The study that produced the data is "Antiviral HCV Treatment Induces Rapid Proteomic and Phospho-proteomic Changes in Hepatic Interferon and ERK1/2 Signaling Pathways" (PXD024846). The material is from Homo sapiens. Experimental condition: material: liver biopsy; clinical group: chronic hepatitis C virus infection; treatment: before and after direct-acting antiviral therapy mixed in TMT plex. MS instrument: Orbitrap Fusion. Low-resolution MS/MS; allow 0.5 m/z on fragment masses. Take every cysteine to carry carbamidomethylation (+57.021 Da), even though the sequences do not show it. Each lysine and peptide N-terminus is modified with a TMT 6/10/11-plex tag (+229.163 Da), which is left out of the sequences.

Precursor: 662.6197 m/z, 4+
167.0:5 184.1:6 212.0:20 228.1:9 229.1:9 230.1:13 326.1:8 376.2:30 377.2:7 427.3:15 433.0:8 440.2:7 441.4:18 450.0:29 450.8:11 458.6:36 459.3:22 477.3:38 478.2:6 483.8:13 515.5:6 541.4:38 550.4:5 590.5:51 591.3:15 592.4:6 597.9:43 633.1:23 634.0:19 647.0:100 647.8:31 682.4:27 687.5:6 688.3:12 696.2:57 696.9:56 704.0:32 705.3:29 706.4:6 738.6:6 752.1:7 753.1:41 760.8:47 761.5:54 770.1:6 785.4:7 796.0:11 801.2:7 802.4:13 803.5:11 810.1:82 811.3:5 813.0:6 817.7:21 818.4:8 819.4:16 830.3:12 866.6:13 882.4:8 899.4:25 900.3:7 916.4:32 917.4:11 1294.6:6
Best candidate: LIRDGS[+79.9663]IDLVINLPNNNTK (prob. 99%)
Modifications: phosphorylation on S6
Chemical formula: C107[13C]8H198N29[15N]2O37P
Matched intensity: 64%
Cleavages seen: 10 of 18
Source protein: Carbamoyl-phosphate synthase [ammonia], mitochondrial (CPS1, P31327)
Residues: 1426-1444
Protein's organism: Homo sapiens
Order not fixed by the main ion series: L1-D8
Fragment annotation: 376.2 -> y1; 477.3 -> y2; 705.3 -> y4; 819.4 -> y5; 916.4 -> y6; 458.6 -> y6^2; 515.5 -> y7^2; 590.5 -> b8^2; 647.0 -> b9^2; 696.2 -> b10^2; 753.1 -> b11^2; 810.1 -> b12^2; 866.6 -> b13^2; 688.3 -> y4-17; 802.4 -> y5-17; 899.4 -> y6-17; 427.3 -> b6-98^2; 483.8 -> b7-98^2; 541.4 -> b8-98^2; 597.9 -> b9-98^2; 647.8 -> b10-98^2; 704.0 -> b11-98^2; 760.8 -> b12-98^2; 817.7 -> b13-98^2; 377.2 -> y1+i; 478.2 -> y2+i; 706.4 -> y4+i; 900.3 -> y6-17+i; 917.4 -> y6+i